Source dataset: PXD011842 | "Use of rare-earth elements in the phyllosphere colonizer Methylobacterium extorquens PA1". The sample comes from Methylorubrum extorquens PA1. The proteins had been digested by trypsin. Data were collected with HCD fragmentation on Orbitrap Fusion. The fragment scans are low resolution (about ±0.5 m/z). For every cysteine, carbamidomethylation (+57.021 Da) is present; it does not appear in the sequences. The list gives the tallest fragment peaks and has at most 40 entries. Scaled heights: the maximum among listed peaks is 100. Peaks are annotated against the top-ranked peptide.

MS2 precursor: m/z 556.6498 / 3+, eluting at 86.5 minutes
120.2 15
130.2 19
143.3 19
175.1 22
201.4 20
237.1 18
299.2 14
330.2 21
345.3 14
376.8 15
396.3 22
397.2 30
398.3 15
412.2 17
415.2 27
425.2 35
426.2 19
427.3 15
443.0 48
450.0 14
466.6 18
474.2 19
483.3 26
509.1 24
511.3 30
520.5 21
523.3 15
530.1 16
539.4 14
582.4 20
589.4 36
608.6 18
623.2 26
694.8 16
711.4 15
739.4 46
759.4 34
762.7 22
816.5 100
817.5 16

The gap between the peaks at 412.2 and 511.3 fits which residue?
The residue matching the gap of 99.1 is valine (V), residue mass 99.1.

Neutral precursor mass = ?
1666.928 Da. Working: subtract the proton mass 1.00728 from the m/z, then multiply by 3.

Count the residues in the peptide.
17 amino acid residues.

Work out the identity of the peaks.
175.1 is y1, 345.3 is y3, 474.2 is y4, 759.4 is y7, 816.5 is y8, 530.1 is y10++, 299.2 is b4, 412.2 is b5, 511.3 is b6, 739.4 is b8, 483.3 is a6, 582.4 is a7, 817.5 is y8 isotope

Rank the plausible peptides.
  LAGGLVVEIGGLDEGLR (99%)